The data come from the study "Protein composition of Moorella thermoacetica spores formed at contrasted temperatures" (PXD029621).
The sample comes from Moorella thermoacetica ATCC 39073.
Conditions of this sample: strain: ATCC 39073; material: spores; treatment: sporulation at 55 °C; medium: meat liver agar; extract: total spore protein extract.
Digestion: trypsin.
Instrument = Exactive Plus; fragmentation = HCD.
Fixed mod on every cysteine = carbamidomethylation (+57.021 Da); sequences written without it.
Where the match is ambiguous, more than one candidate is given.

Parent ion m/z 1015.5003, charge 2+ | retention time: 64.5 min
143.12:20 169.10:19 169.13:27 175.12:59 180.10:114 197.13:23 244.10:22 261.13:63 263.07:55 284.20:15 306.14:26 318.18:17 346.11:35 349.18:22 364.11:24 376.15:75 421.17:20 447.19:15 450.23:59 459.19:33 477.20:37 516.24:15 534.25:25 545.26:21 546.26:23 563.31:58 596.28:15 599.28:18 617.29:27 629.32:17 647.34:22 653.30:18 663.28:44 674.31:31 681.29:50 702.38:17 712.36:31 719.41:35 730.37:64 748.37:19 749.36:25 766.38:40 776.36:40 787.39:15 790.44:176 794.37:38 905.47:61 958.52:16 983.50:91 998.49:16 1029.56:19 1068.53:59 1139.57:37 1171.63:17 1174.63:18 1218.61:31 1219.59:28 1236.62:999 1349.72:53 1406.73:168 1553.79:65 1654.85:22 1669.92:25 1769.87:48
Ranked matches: {"LM[+15.9949]DTFGLPAYDAGVITSSR": "very strong, 99%"}
Mods: oxidation on M2 | Chemical formula: C89H140N22O30S | Theoretical neutral mass: 2028.9826 Da | Intensity explained: 81% | Cleavages seen: 15 of 18
Fragment assignments: y1 = 175.12 | y3 = 349.18 | y4 = 450.23 | y5 = 563.31 | y7 = 719.41 | y8 = 790.44 | y9 = 905.47 | y10 = 1068.53 | y11 = 1139.57 | y12 = 1236.62 | y13 = 1349.72 | y14 = 1406.73 | y15 = 1553.79 | y16 = 1654.85 | y17 = 1769.87 | b2 = 261.13 | b3 = 376.15 | b4 = 477.20 | b6 = 681.29 | b7 = 794.37 | y7-NH3 = 702.38 | y12-H2O = 1218.61 | y12-NH3 = 1219.59 | b2-CH4SO = 197.13 | b4-H2O = 459.19 | b6-CH4SO = 617.29 | b6-H2O = 663.28 | b7-CH4SO = 730.37 | b7-H2O = 776.36 | a6 = 653.30 | a7 = 766.38 | p-CH4SO++ = 983.50 | internal PA = 169.10 | internal M[+15.9949]D = 263.07 | internal TFG = 306.14 | internal FGL = 318.18 | internal DTFG = 421.17 | internal PAYD = 447.19